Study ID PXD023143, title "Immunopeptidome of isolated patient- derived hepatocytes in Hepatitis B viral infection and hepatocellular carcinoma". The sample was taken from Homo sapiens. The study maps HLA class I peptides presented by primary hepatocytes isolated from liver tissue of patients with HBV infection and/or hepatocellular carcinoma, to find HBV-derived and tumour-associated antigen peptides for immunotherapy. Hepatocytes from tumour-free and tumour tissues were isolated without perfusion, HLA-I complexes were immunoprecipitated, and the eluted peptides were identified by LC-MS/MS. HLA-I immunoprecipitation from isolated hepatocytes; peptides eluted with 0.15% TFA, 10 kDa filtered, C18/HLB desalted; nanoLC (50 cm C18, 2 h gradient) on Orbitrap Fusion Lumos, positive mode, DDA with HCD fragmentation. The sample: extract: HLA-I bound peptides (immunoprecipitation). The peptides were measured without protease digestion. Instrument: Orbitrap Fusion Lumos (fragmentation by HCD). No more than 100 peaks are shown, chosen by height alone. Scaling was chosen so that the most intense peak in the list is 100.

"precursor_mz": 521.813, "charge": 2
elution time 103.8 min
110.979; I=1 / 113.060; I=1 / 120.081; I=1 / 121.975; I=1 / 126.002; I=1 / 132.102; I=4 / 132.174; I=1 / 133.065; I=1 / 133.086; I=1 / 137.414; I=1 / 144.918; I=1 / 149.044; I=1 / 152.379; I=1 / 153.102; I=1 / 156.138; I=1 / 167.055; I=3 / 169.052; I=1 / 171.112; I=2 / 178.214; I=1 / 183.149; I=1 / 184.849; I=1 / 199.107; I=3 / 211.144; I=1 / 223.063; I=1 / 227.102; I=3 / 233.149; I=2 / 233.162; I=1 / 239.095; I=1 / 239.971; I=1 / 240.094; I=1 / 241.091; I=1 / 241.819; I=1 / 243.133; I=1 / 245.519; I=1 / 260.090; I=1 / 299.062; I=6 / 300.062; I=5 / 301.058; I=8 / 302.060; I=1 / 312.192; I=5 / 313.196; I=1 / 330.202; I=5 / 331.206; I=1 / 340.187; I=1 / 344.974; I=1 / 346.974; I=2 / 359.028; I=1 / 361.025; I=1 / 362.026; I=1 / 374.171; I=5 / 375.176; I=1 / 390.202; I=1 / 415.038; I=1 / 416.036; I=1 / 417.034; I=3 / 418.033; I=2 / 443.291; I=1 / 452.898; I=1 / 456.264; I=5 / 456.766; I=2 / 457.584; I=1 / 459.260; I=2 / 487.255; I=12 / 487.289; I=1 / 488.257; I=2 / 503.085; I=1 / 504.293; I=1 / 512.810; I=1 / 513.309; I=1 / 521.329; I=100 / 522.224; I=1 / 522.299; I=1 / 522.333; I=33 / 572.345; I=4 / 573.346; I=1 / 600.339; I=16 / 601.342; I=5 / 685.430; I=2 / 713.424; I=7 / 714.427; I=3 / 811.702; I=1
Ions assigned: 132.102 -> y1 +L, 233.149 -> y2 +T, 330.202 -> y3 +P, 443.291 -> y4 +I, 211.144 -> b2 +IP, 340.187 -> b3 +E, 487.255 -> b4 +F, 600.339 -> b5 +I, 713.424 -> b6 +I, 685.430 -> y6-H2O, 183.149 -> a2, 312.192 -> a3, 459.260 -> a4, 572.345 -> a5, 512.810 -> precursor-H2O^2, 171.112 -> int(PT-CO), 199.107 -> int(PT), 227.102 -> int(PE), 374.171 -> int(PEF), 390.202 -> int(EFI), 120.081 -> imm. F, 313.196 -> a3 isotope, 331.206 -> y3 isotope, 375.176 -> int(PEF) isotope, 488.257 -> b4 isotope, 573.346 -> a5 isotope, 601.342 -> b5 isotope, 714.427 -> b6 isotope
Proposed sequence: IPEFIIPTL [99%]
Formula: C52H83N9O13 | Calculated monoisotopic mass: 1041.6110 Da | Share of listed intensity explained: 32% | Bond coverage: 7 of 8 | Protein match: Apolipoprotein B-100 (APOB, P04114) | Location: 2718-2726 | Protein's organism: Homo sapiens | Order not fixed by the main ion series: I1-P2